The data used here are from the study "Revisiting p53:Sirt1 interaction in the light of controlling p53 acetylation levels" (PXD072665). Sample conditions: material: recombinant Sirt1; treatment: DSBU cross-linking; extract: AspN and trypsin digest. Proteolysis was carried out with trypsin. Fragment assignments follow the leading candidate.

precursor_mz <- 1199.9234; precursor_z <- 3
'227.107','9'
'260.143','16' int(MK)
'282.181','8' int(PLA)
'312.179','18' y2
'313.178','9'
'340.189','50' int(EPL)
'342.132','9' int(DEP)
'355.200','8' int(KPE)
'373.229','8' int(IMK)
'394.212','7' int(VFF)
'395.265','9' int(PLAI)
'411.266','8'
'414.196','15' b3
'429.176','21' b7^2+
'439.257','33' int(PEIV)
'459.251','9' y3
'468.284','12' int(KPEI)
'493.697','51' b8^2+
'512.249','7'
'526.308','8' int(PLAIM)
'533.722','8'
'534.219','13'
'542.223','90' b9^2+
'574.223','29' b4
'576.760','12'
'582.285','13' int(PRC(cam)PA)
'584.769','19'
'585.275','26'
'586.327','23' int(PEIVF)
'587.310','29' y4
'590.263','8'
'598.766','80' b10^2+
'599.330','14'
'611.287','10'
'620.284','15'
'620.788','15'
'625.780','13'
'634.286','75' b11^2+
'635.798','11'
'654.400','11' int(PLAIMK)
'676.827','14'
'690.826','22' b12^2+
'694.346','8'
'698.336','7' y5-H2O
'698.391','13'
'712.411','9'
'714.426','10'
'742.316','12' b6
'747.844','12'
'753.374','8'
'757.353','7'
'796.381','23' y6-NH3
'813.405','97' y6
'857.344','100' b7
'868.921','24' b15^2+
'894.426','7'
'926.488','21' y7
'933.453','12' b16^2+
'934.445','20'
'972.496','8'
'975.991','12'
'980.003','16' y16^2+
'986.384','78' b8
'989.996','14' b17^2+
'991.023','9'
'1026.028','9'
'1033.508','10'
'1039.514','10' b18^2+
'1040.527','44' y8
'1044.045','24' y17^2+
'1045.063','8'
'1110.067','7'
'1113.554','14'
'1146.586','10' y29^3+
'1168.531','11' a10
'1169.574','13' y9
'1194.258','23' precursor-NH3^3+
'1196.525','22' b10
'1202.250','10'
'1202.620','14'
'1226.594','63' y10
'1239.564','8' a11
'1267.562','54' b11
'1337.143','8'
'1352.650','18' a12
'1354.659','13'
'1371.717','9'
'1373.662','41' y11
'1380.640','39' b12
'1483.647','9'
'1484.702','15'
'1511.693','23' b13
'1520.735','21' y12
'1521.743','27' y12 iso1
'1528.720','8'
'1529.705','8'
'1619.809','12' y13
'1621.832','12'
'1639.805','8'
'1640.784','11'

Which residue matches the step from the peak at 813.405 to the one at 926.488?
The spacing of 113.083 matches leucine or isoleucine (L/I), whose residue mass is 113.084.

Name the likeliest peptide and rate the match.
- C(cam)PRC(cam)PADEPLAIMKPEIVFFGENLPEQFHR - 99%